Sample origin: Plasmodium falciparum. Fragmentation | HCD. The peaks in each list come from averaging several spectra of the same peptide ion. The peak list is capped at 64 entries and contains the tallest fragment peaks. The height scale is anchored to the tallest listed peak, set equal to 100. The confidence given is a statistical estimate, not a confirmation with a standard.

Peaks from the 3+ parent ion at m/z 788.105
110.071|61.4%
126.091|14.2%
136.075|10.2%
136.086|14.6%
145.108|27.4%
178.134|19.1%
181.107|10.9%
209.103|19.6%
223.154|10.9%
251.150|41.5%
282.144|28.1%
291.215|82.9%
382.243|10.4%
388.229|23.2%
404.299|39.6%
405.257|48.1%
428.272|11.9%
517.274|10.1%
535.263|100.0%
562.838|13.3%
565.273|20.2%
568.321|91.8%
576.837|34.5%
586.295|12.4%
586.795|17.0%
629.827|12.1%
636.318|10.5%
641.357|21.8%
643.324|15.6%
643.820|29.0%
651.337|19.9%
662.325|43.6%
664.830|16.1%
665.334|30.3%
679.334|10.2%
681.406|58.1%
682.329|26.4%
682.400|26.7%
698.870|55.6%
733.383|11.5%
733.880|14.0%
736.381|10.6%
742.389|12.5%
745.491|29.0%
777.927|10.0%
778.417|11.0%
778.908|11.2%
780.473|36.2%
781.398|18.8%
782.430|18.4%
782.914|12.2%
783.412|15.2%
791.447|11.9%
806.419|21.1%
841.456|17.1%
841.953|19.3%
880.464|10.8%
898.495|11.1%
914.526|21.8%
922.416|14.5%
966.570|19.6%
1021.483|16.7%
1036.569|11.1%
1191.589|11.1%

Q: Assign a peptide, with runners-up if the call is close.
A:
1. [iTRAQ4plex]-FQDFVVK[iTRAQ4plex]EDSVVLYNK[iTRAQ4plex] - secure

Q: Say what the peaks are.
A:
291.215  y1 +K[iTRAQ4plex]
405.257  y2 +N
568.321  y3 +Y
681.406  y4 +L
780.473  y5 +V
966.570  y7 +SV
914.526  y13^2
535.263  b3 +[iTRAQ4plex]-FQD
682.329  b4 +F
781.398  b5 +V
880.464  b6 +V
576.837  b7^2 +K[iTRAQ4plex]
641.357  b8^2 +E
698.870  b9^2 +D
742.389  b10^2 +S
841.456  b12^2 +VV
388.229  y2-NH3
733.383  b10-H2O^2
733.880  b10-NH3^2
782.914  b11-H2O^2
783.412  b11-NH3^2
782.430  precursor-NH3^3
517.274  internal K[iTRAQ4plex]ED
136.075  Imm-Y
145.108  whole tag
682.400  y4 M+1
841.953  b12^2 M+1